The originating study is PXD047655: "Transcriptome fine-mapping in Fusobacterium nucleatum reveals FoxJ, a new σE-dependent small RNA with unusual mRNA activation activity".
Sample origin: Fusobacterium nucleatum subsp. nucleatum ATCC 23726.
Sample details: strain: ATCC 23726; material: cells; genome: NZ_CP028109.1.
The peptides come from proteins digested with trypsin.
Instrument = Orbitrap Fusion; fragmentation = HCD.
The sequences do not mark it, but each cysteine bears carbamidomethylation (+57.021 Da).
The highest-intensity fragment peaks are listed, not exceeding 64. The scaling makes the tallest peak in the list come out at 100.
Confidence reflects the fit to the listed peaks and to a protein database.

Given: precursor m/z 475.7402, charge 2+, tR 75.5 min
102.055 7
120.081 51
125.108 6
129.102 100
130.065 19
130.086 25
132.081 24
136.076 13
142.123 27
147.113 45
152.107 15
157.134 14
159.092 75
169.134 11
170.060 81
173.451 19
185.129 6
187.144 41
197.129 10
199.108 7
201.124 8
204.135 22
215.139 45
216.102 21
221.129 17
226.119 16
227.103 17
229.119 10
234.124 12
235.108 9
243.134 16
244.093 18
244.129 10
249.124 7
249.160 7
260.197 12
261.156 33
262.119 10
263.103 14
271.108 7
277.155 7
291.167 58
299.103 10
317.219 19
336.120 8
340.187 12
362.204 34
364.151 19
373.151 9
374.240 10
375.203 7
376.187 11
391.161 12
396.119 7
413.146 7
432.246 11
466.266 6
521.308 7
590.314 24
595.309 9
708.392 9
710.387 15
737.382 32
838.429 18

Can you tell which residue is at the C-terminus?
The residue is lysine (K).

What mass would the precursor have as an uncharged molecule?
949.466 Da, obtained as 2 × (m/z − 1.00728).

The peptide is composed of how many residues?
Residue count: 7.

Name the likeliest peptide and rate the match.
WENFLNK
Confidence: firm

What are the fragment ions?
147.113: y1 +K | 261.156: y2 +N | 374.240: y3 +L | 521.308: y4 +F | 129.102: y1-H2O | 130.086: y1-NH3 | 244.129: y2-NH3 | 413.146: b3-NH3 | 373.151: internal ENF-H2O | 375.203: internal NFL | 391.161: internal ENF | 102.055: E immonium | 120.081: F immonium | 159.092: W immonium
Likely interfering peptide: LTFDLASGK [z=2] - 204.135: y2 | 215.139: b2 | 291.167: y3 | 362.204: y4 | 590.314: b5 | 737.382: y7 | 838.429: y8